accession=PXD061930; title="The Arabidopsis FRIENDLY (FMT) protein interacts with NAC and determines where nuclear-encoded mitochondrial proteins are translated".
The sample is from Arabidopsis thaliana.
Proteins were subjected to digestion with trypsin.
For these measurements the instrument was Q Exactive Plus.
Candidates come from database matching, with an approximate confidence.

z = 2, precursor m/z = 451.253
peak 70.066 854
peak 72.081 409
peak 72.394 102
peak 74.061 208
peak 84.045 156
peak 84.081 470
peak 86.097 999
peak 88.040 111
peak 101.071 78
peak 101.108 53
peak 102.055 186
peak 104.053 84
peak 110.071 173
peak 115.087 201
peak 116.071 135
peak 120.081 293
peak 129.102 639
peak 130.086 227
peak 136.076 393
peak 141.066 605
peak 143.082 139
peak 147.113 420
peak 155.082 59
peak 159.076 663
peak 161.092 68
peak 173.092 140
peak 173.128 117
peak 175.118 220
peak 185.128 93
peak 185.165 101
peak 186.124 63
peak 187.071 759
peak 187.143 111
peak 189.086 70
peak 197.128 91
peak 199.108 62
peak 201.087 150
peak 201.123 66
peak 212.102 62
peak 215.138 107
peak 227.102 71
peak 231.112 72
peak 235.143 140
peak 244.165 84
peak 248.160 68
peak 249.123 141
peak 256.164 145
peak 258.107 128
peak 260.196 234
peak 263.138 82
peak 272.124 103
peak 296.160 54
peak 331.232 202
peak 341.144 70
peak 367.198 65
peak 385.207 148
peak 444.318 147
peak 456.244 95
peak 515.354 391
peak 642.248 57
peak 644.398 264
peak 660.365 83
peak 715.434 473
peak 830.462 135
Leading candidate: ADAEALALK
Reliability: very strong
PTMs: none | Molecular formula: C39H68N10O14 | Calculated monoisotopic mass: 900.4916 Da | Matched intensity: 53%
Matched peaks:
* 84.045 = imm. E-H2O
* 84.081 = imm. K-NH3
* 86.097 = imm. L/I
* 88.040 = imm. D
* 101.108 = imm. K
* 102.055 = imm. E
* 129.102 = y(1)-H2O
* 130.086 = y(1)-NH3
* 147.113 = y(1)
* 159.076 = a(2)
* 187.071 = b(2)
* 256.164 = int. ALA
* 258.107 = b(3)
* 260.196 = y(2)
* 272.124 = int. AEA
* 331.232 = y(3)
* 385.207 = int. AEAL
* 444.318 = y(4)
* 515.354 = y(5)
* 644.398 = y(6)
* 715.434 = y(7)
* 830.462 = y(8)